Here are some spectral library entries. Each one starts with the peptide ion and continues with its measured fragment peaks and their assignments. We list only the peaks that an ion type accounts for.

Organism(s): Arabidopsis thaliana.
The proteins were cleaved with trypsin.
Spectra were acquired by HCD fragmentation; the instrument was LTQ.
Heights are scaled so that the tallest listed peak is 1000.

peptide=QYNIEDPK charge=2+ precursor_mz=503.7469
101.072 88 a1
102.056 86 imm(E)
129.102 1000 y1-H2O
130.086 132 y1-NH3
136.076 345 imm(Y)
147.113 330 y1
226.155 148 y2-H2O
244.166 964 y2
264.134 92 a2
274.118 67 b2-H2O
275.100 60 b2-NH3
388.160 59 b3-H2O
389.144 157 b3-NH3
488.235 80 y4
715.365 61 y6
745.315 170 b6-H2O
746.309 71 b6-NH3
How sure: 98%

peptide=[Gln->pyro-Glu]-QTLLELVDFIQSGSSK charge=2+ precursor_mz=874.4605
120.081 657 imm(F)
129.102 107 y1-H2O
147.113 110 y1
215.140 87 internal-TL
227.174 85 internal-LL
234.144 109 y2
243.133 771 internal-LE
308.160 237 b3-H2O
321.176 131 y3
326.170 380 b3
356.217 262 internal-LLE
378.197 192 y4
411.259 507 a4
439.254 1000 b4
465.228 465 y5
568.295 940 b5
575.272 80 y6-H2O
576.261 162 y6-NH3
593.286 343 y6
681.380 304 b6
706.371 255 y7
780.445 103 b7
853.439 268 y8
968.464 749 y9
1067.534 548 y10
1180.615 424 y11
1309.666 207 y12
How sure: 99%

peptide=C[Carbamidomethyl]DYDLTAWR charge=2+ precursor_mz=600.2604
133.043 537 a1
136.076 1000 imm(Y)
175.119 761 y1
248.069 277 a2
276.065 674 b2
432.237 196 y3
533.283 400 y4
646.367 405 y5
761.394 388 y6
924.457 390 y7
How sure: 99%

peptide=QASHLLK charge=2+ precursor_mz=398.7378
101.071 213 a1
110.072 373 imm(H)
129.102 914 y1-H2O
130.086 638 y1-NH3
147.113 1000 y1
172.108 131 a2
225.098 106 internal-SH
255.674 87 y4^2
260.138 195 b5-H2O^2
260.196 348 y2
338.182 200 internal-SHL
373.280 166 y3
389.732 780 precursor-H2O^2
390.226 865 precursor-NH3^2
406.182 331 b4-H2O
407.167 562 b4-NH3
519.268 294 b5-H2O
520.251 499 b5-NH3
597.374 151 y5
632.348 113 b6-H2O
668.403 126 y6
How sure: 99%